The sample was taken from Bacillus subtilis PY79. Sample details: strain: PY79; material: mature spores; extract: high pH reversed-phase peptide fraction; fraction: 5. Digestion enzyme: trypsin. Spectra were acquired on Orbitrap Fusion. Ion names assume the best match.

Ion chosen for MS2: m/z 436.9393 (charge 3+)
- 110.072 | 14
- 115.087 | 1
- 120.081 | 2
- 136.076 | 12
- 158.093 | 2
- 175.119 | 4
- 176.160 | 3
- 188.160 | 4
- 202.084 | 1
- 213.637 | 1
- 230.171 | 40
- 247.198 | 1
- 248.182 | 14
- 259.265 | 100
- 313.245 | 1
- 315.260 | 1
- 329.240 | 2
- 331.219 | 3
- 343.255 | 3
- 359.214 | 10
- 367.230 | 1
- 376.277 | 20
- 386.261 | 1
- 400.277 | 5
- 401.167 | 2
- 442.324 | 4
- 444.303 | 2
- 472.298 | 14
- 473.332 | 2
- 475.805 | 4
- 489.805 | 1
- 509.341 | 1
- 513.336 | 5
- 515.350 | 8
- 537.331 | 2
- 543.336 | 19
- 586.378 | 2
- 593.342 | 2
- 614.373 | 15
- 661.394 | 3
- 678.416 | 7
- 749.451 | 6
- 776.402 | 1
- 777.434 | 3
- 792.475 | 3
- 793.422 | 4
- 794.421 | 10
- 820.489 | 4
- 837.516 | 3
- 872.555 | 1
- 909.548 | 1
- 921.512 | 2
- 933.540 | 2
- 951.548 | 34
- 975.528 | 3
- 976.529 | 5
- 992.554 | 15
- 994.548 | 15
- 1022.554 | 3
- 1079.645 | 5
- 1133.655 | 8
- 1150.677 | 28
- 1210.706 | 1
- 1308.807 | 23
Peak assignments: 136.076 (Y immonium) | 230.171 (tag ion) | 331.219 (a_1) | 359.214 (b_1) | 376.277 (y_1) | 444.303 (a_2) | 472.298 (b_2) | 475.805 (y_6^2+) | 515.350 (y_2-NH3) | 543.336 (b_3) | 586.378 (a_4) | 614.373 (b_4) | 678.416 (y_3-NH3) | 749.451 (y_4-NH3) | 777.434 (b_5) | 820.489 (y_5-NH3) | 837.516 (y_5) | 933.540 (b_6) | 1308.807 (p)
Best candidate: (+229.16)-ELAAYRK(+229.16)
Posterior probability: 99%
Also possible: none
Modified residues: a TMT 6/10/11-plex tag on the N-terminus and a TMT 6/10/11-plex tag on K7
Chemical formula: C54[13C]8H103N13[15N]2O15
Intensity explained: 38%
Bonds covered: 6 of 6
Protein: tRNA(Met) cytidine acetate ligase (tmcAL, O34513)
Location: 233-239
Observed mass: 1307.796 Da
Order not fixed by the main ion series: none